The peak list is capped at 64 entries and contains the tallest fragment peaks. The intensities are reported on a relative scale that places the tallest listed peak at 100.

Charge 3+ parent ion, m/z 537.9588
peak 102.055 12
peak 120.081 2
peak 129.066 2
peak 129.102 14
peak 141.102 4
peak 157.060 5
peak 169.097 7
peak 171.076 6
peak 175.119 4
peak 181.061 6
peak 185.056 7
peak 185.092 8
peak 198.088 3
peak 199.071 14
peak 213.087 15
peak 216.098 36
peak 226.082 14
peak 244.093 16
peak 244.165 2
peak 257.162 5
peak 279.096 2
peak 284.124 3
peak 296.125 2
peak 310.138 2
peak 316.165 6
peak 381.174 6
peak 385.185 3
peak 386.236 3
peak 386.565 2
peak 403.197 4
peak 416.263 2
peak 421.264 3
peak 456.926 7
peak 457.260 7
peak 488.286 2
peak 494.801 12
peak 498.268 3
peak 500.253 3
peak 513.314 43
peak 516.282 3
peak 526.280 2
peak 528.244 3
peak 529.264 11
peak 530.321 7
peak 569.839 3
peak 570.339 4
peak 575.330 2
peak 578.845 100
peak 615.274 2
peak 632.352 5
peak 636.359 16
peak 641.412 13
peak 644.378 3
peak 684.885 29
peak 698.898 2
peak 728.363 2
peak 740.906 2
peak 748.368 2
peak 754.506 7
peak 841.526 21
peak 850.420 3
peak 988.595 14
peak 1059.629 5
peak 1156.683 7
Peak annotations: {"y1": 175.119, "y4": 416.263, "y5": 513.314, "y5^2+": 257.162, "y6": 641.412, "y8": 841.526, "y8^2+": 421.264, "y9": 988.595, "y9^2+": 494.801, "y10": 1059.629, "y10^2+": 530.321, "y11": 1156.683, "y11^2+": 578.845, "y12^2+": 636.359, "y13^2+": 684.885, "y13^3+": 456.926, "b2": 244.093, "y11-18^2+": 569.839, "b2-18": 226.082, "a2": 216.098, "int(PA-28)": 141.102, "int(PA)": 169.097, "int(PD-28)": 185.092, "int(PD)": 213.087, "int(DPA)": 284.124, "int(PDP)": 310.138, "int(PAF)": 316.165, "int(PDPA)": 381.174, "int(PAFS)": 403.197, "int(PAFSL)": 516.282, "int(PDPAF)": 528.244, "int(PDPAFS)": 615.274, "int(PAFSLK)": 644.378, "E immonium": 102.055, "F immonium": 120.081, "y13^3+ 13C": 457.260, "y11-18^2+ 13C": 570.339}
Best hit: NEPDPAFSLKPVAAR (90%)
Modified residues: none | Formula: C72H114N20O22 | Calculated mass: 1610.8417 Da | Precursor mass error: +8.0 ppm | Explained intensity: 79% | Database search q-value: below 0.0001 | Protein match: Phosphoglycerate kinase (pgk, B2UKW8) | Position in protein: 65-79 | Neutral mass: 1610.855 Da | Residues the ladder does not order: N1-E2, S8-L9, V12-A14

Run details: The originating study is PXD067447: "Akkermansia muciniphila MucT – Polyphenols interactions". The sample was sourced from Akkermansia muciniphila ATCC BAA-835. Recorded for this sample: strain: MucT (ATCC BAA-835); material: cells; medium: basal medium; treatment: vehicle control; time: 21 h. Digestion enzyme: trypsin. Mass spectrometer: Orbitrap Exploris 480. Fragmentation method: HCD.